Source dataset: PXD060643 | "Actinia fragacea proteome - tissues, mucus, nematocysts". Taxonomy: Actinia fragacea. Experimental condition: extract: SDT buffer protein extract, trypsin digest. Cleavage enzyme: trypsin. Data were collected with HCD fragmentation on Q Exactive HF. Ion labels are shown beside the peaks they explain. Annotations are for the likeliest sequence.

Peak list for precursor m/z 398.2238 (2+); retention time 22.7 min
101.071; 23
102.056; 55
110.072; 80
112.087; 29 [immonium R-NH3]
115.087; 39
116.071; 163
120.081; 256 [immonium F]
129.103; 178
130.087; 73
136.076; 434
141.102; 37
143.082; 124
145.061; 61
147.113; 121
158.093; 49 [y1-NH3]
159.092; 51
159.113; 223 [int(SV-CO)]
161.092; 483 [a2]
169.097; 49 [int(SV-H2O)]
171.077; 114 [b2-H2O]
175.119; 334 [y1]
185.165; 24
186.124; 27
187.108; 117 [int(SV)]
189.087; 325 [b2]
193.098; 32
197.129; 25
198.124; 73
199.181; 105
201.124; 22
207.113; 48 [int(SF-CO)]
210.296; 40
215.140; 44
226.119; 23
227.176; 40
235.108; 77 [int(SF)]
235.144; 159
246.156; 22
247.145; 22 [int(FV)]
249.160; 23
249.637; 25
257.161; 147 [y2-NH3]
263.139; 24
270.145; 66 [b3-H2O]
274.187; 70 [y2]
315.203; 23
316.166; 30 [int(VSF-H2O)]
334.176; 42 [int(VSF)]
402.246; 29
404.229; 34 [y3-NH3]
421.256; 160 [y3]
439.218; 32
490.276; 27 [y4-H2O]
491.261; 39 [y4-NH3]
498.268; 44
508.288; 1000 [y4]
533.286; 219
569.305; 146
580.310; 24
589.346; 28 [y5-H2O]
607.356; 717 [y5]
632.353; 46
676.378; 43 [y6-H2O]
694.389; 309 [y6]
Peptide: TSVSFVR [near certain]
Modifications: none
Elemental formula: C35H58N10O11
Calculated mass: 794.4287 Da
Matched intensity: 64%
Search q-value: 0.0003
Protein match: Integrin alpha-6-like isoform X1 (LOC116297962, A0A6P8IBG7)
Position in protein: 1009-1015
Neutral mass: 794.433 Da